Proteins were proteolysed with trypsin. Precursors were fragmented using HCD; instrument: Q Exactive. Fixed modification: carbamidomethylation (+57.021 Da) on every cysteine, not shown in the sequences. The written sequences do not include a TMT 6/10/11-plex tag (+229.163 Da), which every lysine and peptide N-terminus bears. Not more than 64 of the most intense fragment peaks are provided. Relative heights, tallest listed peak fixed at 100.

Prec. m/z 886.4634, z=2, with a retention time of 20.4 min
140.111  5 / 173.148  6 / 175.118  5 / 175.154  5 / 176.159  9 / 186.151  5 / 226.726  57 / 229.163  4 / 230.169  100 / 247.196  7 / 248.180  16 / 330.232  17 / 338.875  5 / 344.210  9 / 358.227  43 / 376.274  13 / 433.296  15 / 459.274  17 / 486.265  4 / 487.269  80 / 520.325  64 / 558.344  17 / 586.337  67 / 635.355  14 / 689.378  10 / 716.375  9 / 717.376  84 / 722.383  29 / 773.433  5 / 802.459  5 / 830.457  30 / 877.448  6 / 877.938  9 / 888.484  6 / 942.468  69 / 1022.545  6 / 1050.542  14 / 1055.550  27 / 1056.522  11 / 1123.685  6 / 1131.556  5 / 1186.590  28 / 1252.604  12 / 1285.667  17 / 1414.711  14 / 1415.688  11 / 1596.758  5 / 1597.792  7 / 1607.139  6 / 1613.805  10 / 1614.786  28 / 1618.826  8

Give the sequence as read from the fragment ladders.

A neutral mass of 1770.912 Da follows from the precursor at m/z 886.4634 with charge 2+.

We read the y series from the C-terminus, starting from water plus a proton (19.018):
y1 376.274: +357.256 = K(+229.16)
y2 433.296: +57.022 = G
y3 520.325: +87.029 = S
y4 635.355: +115.030 = D
y5 722.383: +87.028 = S
y7 942.468: +220.085 = possibly G + Y (order not shown)
y8 1055.550: +113.082 = L/I
y9 1186.590: +131.040 = M
y10 1285.667: +99.077 = V
y11 1414.711: +129.044 = E
How far from the last y ion to MH+? 357.21 = Q with the terminal +229.16

Reading from the N-terminal end, the b series starts at a proton (1.007):
b1 358.227: +357.220 = Q with the terminal +229.16
b2 487.269: +129.042 = E
b3 586.337: +99.068 = V
b4 717.376: +131.039 = M
b5 830.457: +113.081 = L/I
b7 1050.542: +220.085 = possibly G + Y (order not shown)
b9 1252.604: +202.062 = possibly A + M, or D + S (order not shown)
Step from the last b ion to MH+ less water: 501.30 = an unassigned stretch

So far the sequence reads QEVML(220.085 Da)SDSGK, with masses in place of the unread parts. Each L may be isoleucine.

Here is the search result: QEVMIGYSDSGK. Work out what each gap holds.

The gap of 220.085 is GY, calculated 220.085.
Total: 1770.923 Da calculated, 1770.912 Da from the precursor.

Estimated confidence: 0.99
Peaks accounted for: y(1)+ at 376.27, y(2)+ at 433.30, y(3)+ at 520.33, y(4)+ at 635.36, y(5)+ at 722.38, y(7)+ at 942.47, y(8)+ at 1055.55, y(9)+ at 1186.59, y(10)+ at 1285.67, y(11)+ at 1414.71, b(1)+ at 358.23, b(2)+ at 487.27, b(3)+ at 586.34, b(4)+ at 717.38, b(5)+ at 830.46, b(7)+ at 1050.54, b(9)+ at 1252.60, a(1)+ at 330.23, a(2)+ at 459.27, a(3)+ at 558.34, a(4)+ at 689.38, a(5)+ at 802.46, a(7)+ at 1022.55, tag ion at 230.17